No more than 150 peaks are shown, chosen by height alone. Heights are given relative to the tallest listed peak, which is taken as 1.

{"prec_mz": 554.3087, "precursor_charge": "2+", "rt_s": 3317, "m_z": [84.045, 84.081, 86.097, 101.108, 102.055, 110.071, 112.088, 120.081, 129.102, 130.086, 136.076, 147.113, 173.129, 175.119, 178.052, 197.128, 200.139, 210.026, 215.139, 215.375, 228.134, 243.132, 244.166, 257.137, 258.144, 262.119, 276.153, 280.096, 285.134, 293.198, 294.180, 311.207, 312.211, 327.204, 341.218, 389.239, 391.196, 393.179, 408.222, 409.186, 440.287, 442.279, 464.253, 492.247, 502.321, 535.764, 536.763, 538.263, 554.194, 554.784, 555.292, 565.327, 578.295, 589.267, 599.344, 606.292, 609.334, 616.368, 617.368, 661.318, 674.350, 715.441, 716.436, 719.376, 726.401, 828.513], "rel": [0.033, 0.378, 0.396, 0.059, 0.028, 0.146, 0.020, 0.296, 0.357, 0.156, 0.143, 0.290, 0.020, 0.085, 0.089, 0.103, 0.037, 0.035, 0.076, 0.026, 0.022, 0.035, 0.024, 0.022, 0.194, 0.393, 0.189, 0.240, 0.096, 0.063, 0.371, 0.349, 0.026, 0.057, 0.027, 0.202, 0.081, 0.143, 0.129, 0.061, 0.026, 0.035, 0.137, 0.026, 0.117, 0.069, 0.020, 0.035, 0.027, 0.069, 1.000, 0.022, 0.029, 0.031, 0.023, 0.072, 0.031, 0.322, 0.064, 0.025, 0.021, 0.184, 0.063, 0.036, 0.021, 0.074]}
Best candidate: KC(triox)LVNLIEK
Match confidence: fairly confident, 85%
PTMs: trioxidation on C2
Calculated monoisotopic mass: 1106.6005 Da
Error: +2.1 ppm
Residues the ladder does not order: K1-C2
Assignments: Imm-L/I 86.097, Imm-K-NH3 84.081, y1-H2O 129.102, y5 616.368, y1 147.113, b2 280.096, y3 389.239, y2-H2O 258.144, y2 276.153, y6 715.441, y1-NH3 130.086, b3 393.179, a4 464.253, b7-NH3++ 408.222, y4 502.321, internal-IE-CO 215.139, y7 828.513, b5 606.292, y5 isotope 617.368, a1 101.108, internal-LVN 327.204, internal-NL-CO 200.139, b6 719.376, internal-IE 243.132, Imm-E-H2O 84.045, b5-NH3 589.267, a5 578.295, Imm-E 102.055, internal-NLI 341.218, b4 492.247, internal-LVNL 440.287, y5-NH3 599.344, internal-NL 228.134

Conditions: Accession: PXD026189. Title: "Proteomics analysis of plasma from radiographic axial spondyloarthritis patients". The sample originates from Homo sapiens. Plasma proteomics of biologic-naive axial spondyloarthritis patients before and during treatment with the TNF inhibitor adalimumab, sampled at baseline, day 3-5, week 2 and week 14. Patients were classified as responders or non-responders by ASAS20 at week 14 to find markers of treatment effect and response. The sample: material: depleted plasma; time: baseline; treatment: none (pre-treatment); clinical group: axial spondyloarthritis, non-responder. The protease here was trypsin. Data acquired on Q Exactive HF.